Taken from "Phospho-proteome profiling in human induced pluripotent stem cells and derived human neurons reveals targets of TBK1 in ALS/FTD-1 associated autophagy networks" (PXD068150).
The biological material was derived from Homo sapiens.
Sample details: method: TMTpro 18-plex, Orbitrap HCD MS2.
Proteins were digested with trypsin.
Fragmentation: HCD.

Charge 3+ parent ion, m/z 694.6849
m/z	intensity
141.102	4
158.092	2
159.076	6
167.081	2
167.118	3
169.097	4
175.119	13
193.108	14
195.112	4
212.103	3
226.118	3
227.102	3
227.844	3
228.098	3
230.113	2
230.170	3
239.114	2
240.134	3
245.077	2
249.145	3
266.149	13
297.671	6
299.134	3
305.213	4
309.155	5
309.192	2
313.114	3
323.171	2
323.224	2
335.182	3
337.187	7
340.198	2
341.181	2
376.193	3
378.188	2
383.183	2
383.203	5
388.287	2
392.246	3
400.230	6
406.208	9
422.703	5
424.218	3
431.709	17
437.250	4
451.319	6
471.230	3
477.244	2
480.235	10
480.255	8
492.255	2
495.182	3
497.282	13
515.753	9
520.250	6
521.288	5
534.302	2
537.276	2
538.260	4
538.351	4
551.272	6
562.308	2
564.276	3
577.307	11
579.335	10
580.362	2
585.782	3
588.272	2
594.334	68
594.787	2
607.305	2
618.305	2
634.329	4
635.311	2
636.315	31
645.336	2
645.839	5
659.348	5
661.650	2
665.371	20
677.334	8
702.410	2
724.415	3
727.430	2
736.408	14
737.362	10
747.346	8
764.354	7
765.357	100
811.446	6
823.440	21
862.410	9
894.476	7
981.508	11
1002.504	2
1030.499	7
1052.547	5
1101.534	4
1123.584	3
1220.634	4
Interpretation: [TMTpro]-SEDEPPAASASAAPPPQR [secure, 99%]
Mods: a TMTpro tag on the N-terminus | Monoisotopic mass: 2081.0350 Da | Error: -1.0 ppm | Matched intensity: 68% | Backbone bonds with an ion: 16 of 17 | Residues whose order the peaks leave open: P16-Q17
Peaks accounted for: int. PA-CO = 141.102; y_1-NH3 = 158.092; int. AS = 159.076; int. PP-CO = 167.118; int. PA = 169.097; y_1 = 175.119; int. PP = 195.112; int. AAS-H2O = 212.103; int. PQ = 226.118; int. EP = 227.102; int. AAS = 230.113; int. PAA = 240.134; int. ED = 245.077; y_4++ = 249.145; int. PPA = 266.149; y_5++ = 297.671; intact tag = 305.213; int. PPQ = 323.171; int. PPAA = 337.187; y_3-NH3 = 383.203; b_1 = 392.246; y_3 = 400.230; int. PPAAS = 424.218; y_4-NH3 = 480.255; y_4 = 497.282; b_2 = 521.288; y_5-NH3 = 577.307; y_5 = 594.334; b_3-H2O = 618.305; b_3 = 636.315; y_14++ = 659.348; y_6 = 665.371; y_7 = 736.408; a_4 = 737.362; b_4-H2O = 747.346; b_4 = 765.357; y_8 = 823.440; b_5 = 862.410; y_9 = 894.476; y_10 = 981.508; a_7 = 1002.504; b_7 = 1030.499; y_11 = 1052.547; b_8 = 1101.534; y_12 = 1123.584; y_13 = 1220.634